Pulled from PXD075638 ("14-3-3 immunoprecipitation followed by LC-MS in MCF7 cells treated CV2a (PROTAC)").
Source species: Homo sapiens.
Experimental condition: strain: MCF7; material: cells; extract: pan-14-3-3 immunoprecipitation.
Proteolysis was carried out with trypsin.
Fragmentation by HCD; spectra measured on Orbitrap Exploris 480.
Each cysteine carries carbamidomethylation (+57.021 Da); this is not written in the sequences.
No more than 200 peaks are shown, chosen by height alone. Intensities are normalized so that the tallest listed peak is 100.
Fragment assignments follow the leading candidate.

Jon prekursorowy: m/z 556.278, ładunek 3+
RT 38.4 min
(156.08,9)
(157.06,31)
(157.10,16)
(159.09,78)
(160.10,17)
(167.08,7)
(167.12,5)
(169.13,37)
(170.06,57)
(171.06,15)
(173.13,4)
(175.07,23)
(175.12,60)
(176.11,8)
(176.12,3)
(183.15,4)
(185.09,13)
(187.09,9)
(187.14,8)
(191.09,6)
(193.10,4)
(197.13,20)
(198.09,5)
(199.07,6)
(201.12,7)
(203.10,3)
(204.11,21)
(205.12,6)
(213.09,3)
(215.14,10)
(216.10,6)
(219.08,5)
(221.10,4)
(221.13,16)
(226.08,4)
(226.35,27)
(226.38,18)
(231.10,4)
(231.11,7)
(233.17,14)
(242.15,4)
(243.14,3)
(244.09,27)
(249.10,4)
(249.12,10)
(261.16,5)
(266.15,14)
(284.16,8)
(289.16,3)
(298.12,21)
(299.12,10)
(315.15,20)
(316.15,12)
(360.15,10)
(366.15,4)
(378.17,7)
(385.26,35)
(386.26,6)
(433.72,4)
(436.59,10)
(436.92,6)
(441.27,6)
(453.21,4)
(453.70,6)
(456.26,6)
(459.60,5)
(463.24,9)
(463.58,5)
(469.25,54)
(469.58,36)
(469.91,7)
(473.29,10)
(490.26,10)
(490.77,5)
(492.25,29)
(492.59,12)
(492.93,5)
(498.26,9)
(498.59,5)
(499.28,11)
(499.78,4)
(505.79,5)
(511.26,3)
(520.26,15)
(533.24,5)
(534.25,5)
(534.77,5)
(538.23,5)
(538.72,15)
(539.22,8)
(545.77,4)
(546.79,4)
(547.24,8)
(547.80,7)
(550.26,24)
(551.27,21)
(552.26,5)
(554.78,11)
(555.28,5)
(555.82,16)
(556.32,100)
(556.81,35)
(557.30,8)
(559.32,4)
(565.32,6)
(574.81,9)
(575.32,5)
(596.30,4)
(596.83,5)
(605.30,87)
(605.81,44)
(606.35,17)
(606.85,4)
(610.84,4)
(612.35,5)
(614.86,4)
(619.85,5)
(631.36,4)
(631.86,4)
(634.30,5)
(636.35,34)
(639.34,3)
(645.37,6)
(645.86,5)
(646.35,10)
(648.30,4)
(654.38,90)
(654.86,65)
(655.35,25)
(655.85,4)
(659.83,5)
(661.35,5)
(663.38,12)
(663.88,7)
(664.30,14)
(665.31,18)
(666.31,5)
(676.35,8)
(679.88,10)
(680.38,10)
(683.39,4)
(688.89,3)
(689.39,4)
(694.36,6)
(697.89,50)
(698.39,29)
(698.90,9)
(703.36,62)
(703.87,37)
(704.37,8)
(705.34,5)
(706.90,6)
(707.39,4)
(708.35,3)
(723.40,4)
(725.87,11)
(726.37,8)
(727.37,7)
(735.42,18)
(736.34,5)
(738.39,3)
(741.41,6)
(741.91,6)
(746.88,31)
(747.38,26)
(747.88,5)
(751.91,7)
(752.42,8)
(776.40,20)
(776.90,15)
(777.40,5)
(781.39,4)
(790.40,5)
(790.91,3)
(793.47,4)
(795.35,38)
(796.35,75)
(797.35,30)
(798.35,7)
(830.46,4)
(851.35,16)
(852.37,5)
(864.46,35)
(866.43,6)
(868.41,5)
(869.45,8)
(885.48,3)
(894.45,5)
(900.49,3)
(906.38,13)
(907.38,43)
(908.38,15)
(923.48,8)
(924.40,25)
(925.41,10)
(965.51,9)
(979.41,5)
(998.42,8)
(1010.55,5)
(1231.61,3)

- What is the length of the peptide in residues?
  A total of 15 residues.

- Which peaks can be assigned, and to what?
  175.12 → y1 +R
385.26 → y3 +PI
552.26 → y4 +S[Phospho]
708.35 → y5 +R
866.43 → y7 +AS
433.72 → y7++
490.26 → y8++ +L
605.30 → y10++ +TE
703.36 → y12++ +PV
469.25 → y12+++
746.88 → y13++ +S
498.26 → y13+++
790.40 → y14++ +S
175.07 → b2 +SS
534.25 → y4-H2O
441.27 → y8-H3PO4++
505.79 → y9-H3PO4++
545.77 → y9-H2O++
596.30 → y10-H2O++
654.38 → y12-H3PO4++
694.36 → y12-H2O++
697.89 → y13-H3PO4++
741.41 → y14-H3PO4++
781.39 → y14-H2O++
157.06 → b2-H2O
244.09 → b3-H2O
266.15 → internal SPV-H2O
284.16 → internal SPV
176.12 → y1 isotope
386.26 → y3 isotope
469.58 → y12+++ isotope
469.91 → y12+++ 2nd isotope
490.77 → y8++ isotope
498.59 → y13+++ isotope
605.81 → y10++ isotope
698.39 → y13-H3PO4++ isotope
698.90 → y13-H3PO4++ 2nd isotope
703.87 → y12++ isotope
704.37 → y12++ 2nd isotope
741.91 → y14-H3PO4++ isotope
747.38 → y13++ isotope

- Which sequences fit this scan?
  SSSPVTELASRS[Phospho]PIR
Confidence: 95%
Lower-ranked matches: -